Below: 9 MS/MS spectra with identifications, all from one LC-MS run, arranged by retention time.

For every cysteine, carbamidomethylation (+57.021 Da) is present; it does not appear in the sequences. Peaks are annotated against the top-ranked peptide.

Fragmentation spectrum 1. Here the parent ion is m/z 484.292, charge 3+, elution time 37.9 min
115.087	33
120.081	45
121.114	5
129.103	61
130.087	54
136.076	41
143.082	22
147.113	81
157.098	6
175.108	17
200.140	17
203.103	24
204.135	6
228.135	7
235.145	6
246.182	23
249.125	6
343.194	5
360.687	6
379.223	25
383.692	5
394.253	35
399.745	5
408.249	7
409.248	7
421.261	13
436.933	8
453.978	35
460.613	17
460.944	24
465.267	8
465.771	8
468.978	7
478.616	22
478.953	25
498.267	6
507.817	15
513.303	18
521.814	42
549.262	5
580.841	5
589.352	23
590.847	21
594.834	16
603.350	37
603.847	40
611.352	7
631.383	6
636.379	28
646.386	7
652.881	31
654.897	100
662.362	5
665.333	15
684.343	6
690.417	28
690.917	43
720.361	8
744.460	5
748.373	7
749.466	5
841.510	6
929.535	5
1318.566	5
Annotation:
| m/z | ion |
|---|---|
| 654.897 | y10 2+ |
| 147.113 | y1 |
| 129.103 | y1-H2O |
| 130.087 | y1-NH3 |
| 120.081 | imm. F |
| 690.917 | y11 2+ 13C |
| 521.814 | b9 2+ |
| 136.076 | imm. Y |
| 603.847 | b10 2+ 13C |
| 603.350 | b10 2+ |
| 115.087 | a2 |
| 652.881 | b11 2+ |
| 690.417 | y11 2+ |
| 636.379 | y5 |
| 478.953 | precursor-NH3 3+ 13C |
| 460.944 | y11 3+ 13C |
| 246.182 | y2 |
| 143.082 | b2 |
| 478.616 | precursor-NH3 3+ |
| 590.847 | y9 2+ |
| 513.303 | b9-NH3 2+ |
| 460.613 | y11 3+ |
| 200.140 | internal AK |
| 594.834 | b10-NH3 2+ |
| 436.933 | y10 3+ |
| 465.771 | b8 2+ 13C |
| 465.267 | b8 2+ |
| 409.248 | y3 |
| 408.249 | b7 2+ |
| 646.386 | y10-NH3 2+ |
| 228.135 | internal IN |
| 749.466 | y6 |
| 929.535 | b8 |
| 343.194 | b6-NH3 2+ |
Hits:
1. AAKRFQINIYVK [confident, 99%]

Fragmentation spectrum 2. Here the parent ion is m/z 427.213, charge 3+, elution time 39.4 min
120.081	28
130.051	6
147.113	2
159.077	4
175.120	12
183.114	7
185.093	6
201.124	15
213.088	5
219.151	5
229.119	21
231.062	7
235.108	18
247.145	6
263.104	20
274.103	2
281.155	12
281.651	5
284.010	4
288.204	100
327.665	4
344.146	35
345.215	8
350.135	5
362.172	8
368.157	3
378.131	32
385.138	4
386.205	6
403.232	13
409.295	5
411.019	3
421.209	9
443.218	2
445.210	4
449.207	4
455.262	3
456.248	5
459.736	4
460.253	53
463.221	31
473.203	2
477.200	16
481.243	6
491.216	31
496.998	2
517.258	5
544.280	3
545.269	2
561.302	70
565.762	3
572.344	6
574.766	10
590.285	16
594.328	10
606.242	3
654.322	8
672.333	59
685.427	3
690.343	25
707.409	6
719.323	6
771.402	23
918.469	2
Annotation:
| m/z | ion |
|---|---|
| 288.204 | y2 |
| 561.302 | y5 |
| 672.333 | y6-H2O |
| 460.253 | y4 |
| 344.146 | b3 |
| 378.131 | internal DDF |
| 491.216 | b4 |
| 463.221 | a4 |
| 120.081 | imm. F |
| 690.343 | y6 |
| 771.402 | y7-H2O |
| 229.119 | b2 |
| 263.104 | internal DF |
| 235.108 | internal DF-CO |
| 590.285 | b5 |
| 477.200 | internal DDFV |
| 201.124 | a2 |
| 403.232 | y3 |
| 281.155 | y5 2+ |
| 175.120 | y1 |
| 574.766 | y10-H2O 2+ |
| 421.209 | precursor-H2O 3+ |
| 362.172 | internal DFV |
| 231.062 | internal DD |
| 386.205 | y3-NH3 |
| 247.145 | internal FV |
| 719.323 | b6 |
| 219.151 | internal FV-CO |
| 517.258 | y9-H2O 2+ |
| 459.736 | y8-H2O 2+ |
| 159.077 | internal TG |
| 544.280 | y5-NH3 |
| 274.103 | internal TGD |
| 473.203 | b4-H2O |
| 918.469 | y8-H2O |
Hits:
1. LDDFVETGDIR [confident, 99%]

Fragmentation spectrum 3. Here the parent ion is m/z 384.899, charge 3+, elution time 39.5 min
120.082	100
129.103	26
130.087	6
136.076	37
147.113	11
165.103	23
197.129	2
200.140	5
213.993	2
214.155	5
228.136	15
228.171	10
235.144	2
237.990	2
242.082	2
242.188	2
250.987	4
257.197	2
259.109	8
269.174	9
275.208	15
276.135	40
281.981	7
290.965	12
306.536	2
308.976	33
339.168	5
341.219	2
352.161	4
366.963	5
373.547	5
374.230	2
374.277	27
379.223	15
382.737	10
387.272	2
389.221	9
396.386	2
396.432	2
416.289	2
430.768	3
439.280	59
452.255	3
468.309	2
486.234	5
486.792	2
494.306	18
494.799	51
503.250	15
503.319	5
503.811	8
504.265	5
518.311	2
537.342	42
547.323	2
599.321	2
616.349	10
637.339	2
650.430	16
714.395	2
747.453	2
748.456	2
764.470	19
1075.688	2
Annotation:
| m/z | ion |
|---|---|
| 120.082 | imm. F |
| 439.280 | y7 2+ |
| 494.799 | y8-NH3 2+ |
| 537.342 | y4 |
| 276.135 | b2 |
| 136.076 | imm. Y |
| 374.277 | y3 |
| 129.103 | y1-H2O |
| 764.470 | y6 |
| 650.430 | y5 |
| 379.223 | precursor-NH3 3+ |
| 228.136 | internal IN |
| 275.208 | y2 |
| 147.113 | y1 |
| 616.349 | b5 |
| 382.737 | y6 2+ |
| 228.171 | internal VK |
| 269.174 | y4 2+ |
| 389.221 | b3 |
| 259.109 | b2-NH3 |
| 130.087 | y1-NH3 |
| 486.234 | b4-NH3 |
| 200.140 | internal IN-CO |
| 430.768 | y7-NH3 2+ |
| 599.321 | b5-NH3 |
| 341.219 | internal INI |
| 257.197 | y2-H2O |
Hits:
1. FQINIYVKK [confident, 99%]

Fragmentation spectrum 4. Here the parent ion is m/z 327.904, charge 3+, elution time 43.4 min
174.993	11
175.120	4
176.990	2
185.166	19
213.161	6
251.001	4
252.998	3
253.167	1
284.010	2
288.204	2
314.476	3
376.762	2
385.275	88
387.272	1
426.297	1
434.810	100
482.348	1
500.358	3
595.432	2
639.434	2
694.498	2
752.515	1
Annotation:
| m/z | ion |
|---|---|
| 434.810 | y7 2+ |
| 385.275 | y6 2+ |
| 185.166 | a2 |
| 213.161 | b2 |
| 175.120 | y1 |
| 500.358 | y4 |
| 595.432 | b5 |
| 288.204 | y2 |
| 694.498 | b6 |
| 639.434 | y5-NH3 |
| 376.762 | y6-NH3 2+ |
| 426.297 | y7-NH3 2+ |
| 482.348 | b4 |
| 752.515 | y6-NH3 |
| 387.272 | y3 |
Hits:
1. LVLRLVLR [confident, 99%]

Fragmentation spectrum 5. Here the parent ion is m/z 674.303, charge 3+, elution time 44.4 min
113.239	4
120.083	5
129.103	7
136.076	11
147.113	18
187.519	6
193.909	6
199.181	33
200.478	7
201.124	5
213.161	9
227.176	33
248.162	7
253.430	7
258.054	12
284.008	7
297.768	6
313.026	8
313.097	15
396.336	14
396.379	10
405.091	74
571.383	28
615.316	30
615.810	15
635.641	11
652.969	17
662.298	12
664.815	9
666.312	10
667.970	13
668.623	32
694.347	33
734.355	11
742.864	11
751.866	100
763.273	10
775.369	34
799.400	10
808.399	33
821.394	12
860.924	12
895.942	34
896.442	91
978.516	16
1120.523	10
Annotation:
| m/z | ion |
|---|---|
| 751.866 | y14 2+ |
| 808.399 | y15 2+ |
| 694.347 | y13 2+ |
| 615.316 | y11 2+ |
| 571.383 | y5 |
| 147.113 | y1 |
| 258.054 | b2-NH3 |
| 742.864 | y14-H2O 2+ |
| 799.400 | y15-H2O 2+ |
| 129.103 | y1-H2O |
| 248.162 | y2 |
| 120.083 | imm. F |
Hits:
1. CNMIN[Deamidated]GTDGDSFHPLITK [fairly confident, 90%]

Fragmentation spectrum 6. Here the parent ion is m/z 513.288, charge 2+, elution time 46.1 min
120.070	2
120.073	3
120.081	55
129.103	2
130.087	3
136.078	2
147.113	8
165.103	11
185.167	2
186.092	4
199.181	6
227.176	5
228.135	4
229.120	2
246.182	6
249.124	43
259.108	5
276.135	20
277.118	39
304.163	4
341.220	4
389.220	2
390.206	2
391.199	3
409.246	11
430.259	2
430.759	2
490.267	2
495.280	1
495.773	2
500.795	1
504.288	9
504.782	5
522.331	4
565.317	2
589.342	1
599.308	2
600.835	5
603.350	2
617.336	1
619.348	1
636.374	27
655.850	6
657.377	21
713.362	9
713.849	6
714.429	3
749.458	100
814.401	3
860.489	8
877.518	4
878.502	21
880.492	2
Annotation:
| m/z | ion |
|---|---|
| 749.458 | y6 |
| 120.081 | imm. F |
| 249.124 | a2 |
| 277.118 | b2 |
| 636.374 | y5 |
| 878.502 | y7 |
| 409.246 | y3 |
| 504.288 | precursor-H2O 2+ |
| 147.113 | y1 |
| 246.182 | y2 |
| 259.108 | b2-H2O |
| 522.331 | y4 |
| 228.135 | internal IN |
| 341.220 | internal INI |
| 391.199 | internal NIY |
| 130.087 | y1-NH3 |
| 129.103 | y1-H2O |
| 490.267 | internal NIYV |
| 390.206 | b3 |
| 136.078 | imm. Y |
| 617.336 | b5 |
| 619.348 | y5-NH3 |
Hits:
1. FQ[Deamidated]INIYVK [confident, 99%]

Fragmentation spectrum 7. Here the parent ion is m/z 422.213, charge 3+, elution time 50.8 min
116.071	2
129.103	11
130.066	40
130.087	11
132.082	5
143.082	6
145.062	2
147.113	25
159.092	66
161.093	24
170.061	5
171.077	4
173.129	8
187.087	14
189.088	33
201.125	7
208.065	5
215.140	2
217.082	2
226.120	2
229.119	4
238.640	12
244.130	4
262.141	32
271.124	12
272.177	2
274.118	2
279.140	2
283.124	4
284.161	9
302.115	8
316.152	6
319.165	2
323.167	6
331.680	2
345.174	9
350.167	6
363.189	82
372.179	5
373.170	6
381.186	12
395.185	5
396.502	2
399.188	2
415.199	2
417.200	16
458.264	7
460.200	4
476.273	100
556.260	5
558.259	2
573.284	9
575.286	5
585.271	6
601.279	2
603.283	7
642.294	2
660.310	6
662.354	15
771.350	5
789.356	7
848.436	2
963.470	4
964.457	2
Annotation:
| m/z | ion |
|---|---|
| 476.273 | y4 |
| 363.189 | y3 |
| 159.092 | imm. W |
| 189.088 | b2 |
| 262.141 | y2 |
| 147.113 | y1 |
| 161.093 | a2 |
| 417.200 | b4 |
| 662.354 | y5 |
| 238.640 | y4 2+ |
| 129.103 | y1-H2O |
| 130.087 | y1-NH3 |
| 345.174 | y3-H2O |
| 573.284 | y9-H2O 2+ |
| 284.161 | b3-H2O |
| 173.129 | internal SL-CO |
| 302.115 | internal DW |
| 789.356 | b6 |
| 201.125 | internal SL |
| 458.264 | y4-H2O |
| 603.283 | b5 |
| 316.152 | internal SLD |
| 585.271 | b5-H2O |
| 373.170 | internal WW |
| 323.167 | y5-NH3 2+ |
| 575.286 | a5 |
| 771.350 | b6-H2O |
| 244.130 | y2-H2O |
| 171.077 | b2-H2O |
| 229.119 | internal LD |
| 963.470 | y7 |
| 399.188 | b4-H2O |
| 217.082 | internal TD |
| 415.199 | internal LDW |
| 601.279 | internal LDWW |
| 848.436 | y6 |
| 215.140 | internal IT |
| 331.680 | y5 2+ |
| 274.118 | internal DW-CO |
Hits:
1. TSLDWWITDK [confident, 99%]

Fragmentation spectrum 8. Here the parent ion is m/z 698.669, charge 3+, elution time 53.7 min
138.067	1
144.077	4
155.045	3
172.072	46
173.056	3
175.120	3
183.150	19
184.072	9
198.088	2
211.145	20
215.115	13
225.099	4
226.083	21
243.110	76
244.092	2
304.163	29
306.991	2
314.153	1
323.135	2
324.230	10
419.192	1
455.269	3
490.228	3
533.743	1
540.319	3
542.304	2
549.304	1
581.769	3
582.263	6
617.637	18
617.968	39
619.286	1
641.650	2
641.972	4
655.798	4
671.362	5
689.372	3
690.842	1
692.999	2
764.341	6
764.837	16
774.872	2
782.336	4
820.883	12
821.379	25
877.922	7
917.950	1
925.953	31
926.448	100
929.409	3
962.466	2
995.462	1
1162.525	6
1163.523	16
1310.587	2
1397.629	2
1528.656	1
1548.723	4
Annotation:
| m/z | ion |
|---|---|
| 926.448 | y15 2+ |
| 243.110 | b3 |
| 172.072 | b2 |
| 617.968 | y15 3+ |
| 304.163 | y2 |
| 821.379 | y13 2+ |
| 226.083 | b3-NH3 |
| 211.145 | internal PI |
| 183.150 | internal PI-CO |
| 764.837 | y12 2+ |
| 1163.523 | y9 |
| 215.115 | a3 |
| 324.230 | internal PII |
| 877.922 | y14 2+ |
| 582.263 | y9 2+ |
| 782.336 | y6 |
| 225.099 | b3-H2O |
| 144.077 | a2 |
| 655.798 | y10 2+ |
| 175.120 | y1 |
| 689.372 | internal PIIMSF |
| 455.269 | internal PIIM |
| 929.409 | y7 |
| 155.045 | b2-NH3 |
| 490.228 | y4 |
| 641.650 | y16 3+ |
| 1397.629 | y11 |
| 1310.587 | y10 |
| 323.135 | b4-NH3 |
| 692.999 | precursor-NH3 3+ |
| 542.304 | internal PIIMS |
| 533.743 | y8 2+ |
| 549.304 | b6-NH3 |
| 419.192 | y3 |
| 1528.656 | y12 |
Hits:
1. NGAPIIMSFPHFYQ[Deamidated]ADER [confident, 99%]

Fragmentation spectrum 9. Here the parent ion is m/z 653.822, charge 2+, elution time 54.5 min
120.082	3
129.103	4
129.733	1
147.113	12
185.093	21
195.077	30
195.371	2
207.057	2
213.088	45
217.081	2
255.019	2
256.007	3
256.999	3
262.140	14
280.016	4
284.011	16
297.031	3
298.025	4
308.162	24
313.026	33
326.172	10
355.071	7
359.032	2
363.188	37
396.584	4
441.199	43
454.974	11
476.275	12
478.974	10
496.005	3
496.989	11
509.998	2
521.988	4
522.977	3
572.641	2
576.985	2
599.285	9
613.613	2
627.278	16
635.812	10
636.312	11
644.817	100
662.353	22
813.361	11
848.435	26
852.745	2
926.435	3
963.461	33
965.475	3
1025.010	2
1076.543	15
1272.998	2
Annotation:
| m/z | ion |
|---|---|
| 644.817 | precursor-H2O 2+ |
| 213.088 | b2-H2O |
| 441.199 | b4-H2O |
| 363.188 | y3 |
| 963.461 | y7 |
| 848.435 | y6 |
| 662.353 | y5 |
| 627.278 | b5-H2O |
| 1076.543 | y8 |
| 262.140 | y2 |
| 476.275 | y4 |
| 147.113 | y1 |
| 813.361 | b6-H2O |
| 326.172 | b3-H2O |
| 129.103 | y1-H2O |
| 926.435 | b7-H2O |
| 217.081 | internal TD |
Hits:
1. [Acetyl]-TSLDWWITDK [confident, 99%]

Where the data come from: Taxonomy: Homo sapiens. Proteins were proteolysed with trypsin. Ion dissociation was performed by HCD.